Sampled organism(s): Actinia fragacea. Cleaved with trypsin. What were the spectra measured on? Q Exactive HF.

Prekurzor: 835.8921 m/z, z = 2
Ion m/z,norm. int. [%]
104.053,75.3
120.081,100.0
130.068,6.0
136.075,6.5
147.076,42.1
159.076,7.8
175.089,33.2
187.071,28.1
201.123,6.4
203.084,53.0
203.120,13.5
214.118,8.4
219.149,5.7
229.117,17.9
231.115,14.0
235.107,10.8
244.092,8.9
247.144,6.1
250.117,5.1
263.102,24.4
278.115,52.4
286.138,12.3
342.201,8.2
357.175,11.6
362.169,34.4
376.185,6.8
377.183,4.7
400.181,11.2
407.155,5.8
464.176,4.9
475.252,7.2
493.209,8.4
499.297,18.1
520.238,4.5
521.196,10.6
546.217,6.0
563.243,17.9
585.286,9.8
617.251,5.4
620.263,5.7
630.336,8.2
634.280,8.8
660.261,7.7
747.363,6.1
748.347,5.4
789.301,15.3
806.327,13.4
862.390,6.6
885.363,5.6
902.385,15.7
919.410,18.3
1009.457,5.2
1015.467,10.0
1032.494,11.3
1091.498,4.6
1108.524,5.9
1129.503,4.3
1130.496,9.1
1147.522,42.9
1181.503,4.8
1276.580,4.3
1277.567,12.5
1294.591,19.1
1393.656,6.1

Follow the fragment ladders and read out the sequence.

The precursor appears at m/z 835.8921 with charge 2+; its neutral mass is 1669.770 Da.

In the y series, reading runs from the C-terminus and begins at water plus a proton (19.018):
y? 147.076: +128.058 = possibly Q, or A + G (order not shown)
y? 278.115: +131.039 = M
y? 377.183: +99.068 = V
y? 1108.524: +731.341 = a gap of unknown composition
Last y -> MH+ (whole peptide): 562.25 = a gap of unknown composition

Starting from a proton (1.007), the b series reads from the N-terminus:
b? 187.071: +186.064 = possibly W, or A + D, or E + G (order not shown)
b? 286.138: +99.067 = V
b? 400.181: +114.043 = N
b? 563.243: +163.062 = Y
b? 806.327: +243.084 = possibly D + Q, or E + N, or G + W (order not shown)
b? 919.410: +113.083 = L/I
b? 1032.494: +113.084 = L/I
b? 1147.522: +115.028 = D
b? 1294.591: +147.069 = F
b? 1393.656: +99.065 = V
Gap from the last b ion to MH+ - H2O: 259.11 = possibly C(+57.02) + V, or M + Q (order not shown)

These singly charged ions give only part of the sequence: {186.064}VNY{243.084}LLDFVM{128.058}. L stands for leucine or isoleucine, which have the same mass.

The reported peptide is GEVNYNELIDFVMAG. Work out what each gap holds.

GE weighs 186.064, for the gap of 186.064.
NE weighs 243.086, for the gap of 243.084.
AG weighs 128.059, for the gap of 128.058.
Peptide mass: 1669.766 Da (calculated).

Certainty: almost certain
Annotated peaks:
120.08 → immonium F
104.05 → immonium M
203.08 → internal MA
278.12 → y3
1147.52 → b10
147.08 → y2
362.17 → internal DFV
175.09 → internal MA-CO
187.07 → b2
263.10 → internal DF
1294.59 → b11
919.41 → b8
563.24 → b5
229.12 → internal EV
902.39 → b8-NH3
789.30 → b7-NH3
231.12 → internal VM
203.12 → internal VM-CO
806.33 → b7
1277.57 → b11-NH3
286.14 → b3
357.18 → internal NEL
1032.49 → b9
400.18 → b4
235.11 → internal DF-CO
521.20 → internal NYNE
1015.47 → b9-NH3
1130.50 → b10-NH3
244.09 → internal NE
493.21 → internal DFVM
214.12 → internal VN
342.20 → internal LID
159.08 → a2
660.26 → b6-NH3
475.25 → internal IDFV
376.19 → internal IDF
136.08 → immonium Y
201.12 → internal EV-CO
1393.66 → b12
247.14 → internal FV
546.22 → b5-NH3
1108.52 → y10
407.16 → internal YNE
219.15 → internal FV-CO
377.18 → y4
1091.50 → y10-NH3
520.24 → internal YNEL
1129.50 → b10-H2O
1276.58 → b11-H2O